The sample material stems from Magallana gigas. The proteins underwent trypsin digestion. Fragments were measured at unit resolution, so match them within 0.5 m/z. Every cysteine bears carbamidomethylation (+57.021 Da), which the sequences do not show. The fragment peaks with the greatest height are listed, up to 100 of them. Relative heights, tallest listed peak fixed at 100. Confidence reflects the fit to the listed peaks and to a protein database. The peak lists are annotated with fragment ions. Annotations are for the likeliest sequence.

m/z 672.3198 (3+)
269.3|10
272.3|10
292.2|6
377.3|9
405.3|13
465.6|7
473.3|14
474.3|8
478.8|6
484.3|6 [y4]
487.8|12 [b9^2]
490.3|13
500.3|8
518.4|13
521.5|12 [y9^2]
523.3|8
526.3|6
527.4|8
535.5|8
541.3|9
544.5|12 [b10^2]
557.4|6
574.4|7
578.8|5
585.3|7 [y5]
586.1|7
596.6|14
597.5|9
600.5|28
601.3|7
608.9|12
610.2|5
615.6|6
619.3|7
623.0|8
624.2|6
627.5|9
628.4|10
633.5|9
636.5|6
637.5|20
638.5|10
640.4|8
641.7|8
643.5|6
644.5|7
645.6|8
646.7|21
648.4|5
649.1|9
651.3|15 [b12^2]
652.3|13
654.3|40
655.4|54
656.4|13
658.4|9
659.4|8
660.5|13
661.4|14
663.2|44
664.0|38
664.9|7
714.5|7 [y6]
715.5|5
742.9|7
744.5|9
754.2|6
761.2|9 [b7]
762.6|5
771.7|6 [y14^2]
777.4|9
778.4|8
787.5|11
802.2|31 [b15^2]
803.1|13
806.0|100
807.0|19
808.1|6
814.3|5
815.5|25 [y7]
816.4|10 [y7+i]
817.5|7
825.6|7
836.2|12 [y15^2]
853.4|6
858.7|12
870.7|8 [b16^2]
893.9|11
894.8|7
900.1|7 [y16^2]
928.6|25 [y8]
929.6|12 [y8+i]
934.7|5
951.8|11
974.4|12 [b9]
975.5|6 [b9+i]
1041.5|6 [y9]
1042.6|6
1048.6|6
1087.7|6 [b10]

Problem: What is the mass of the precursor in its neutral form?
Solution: 2013.938 Da, which is the difference m/z − 1.00728 multiplied by 3.

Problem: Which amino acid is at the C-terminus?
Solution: Lysine, written K.

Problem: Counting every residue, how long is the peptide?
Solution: 18 amino acid residues.

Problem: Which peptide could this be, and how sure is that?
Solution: TDKEDGDNVILTETAHEK
Match probability: 0.90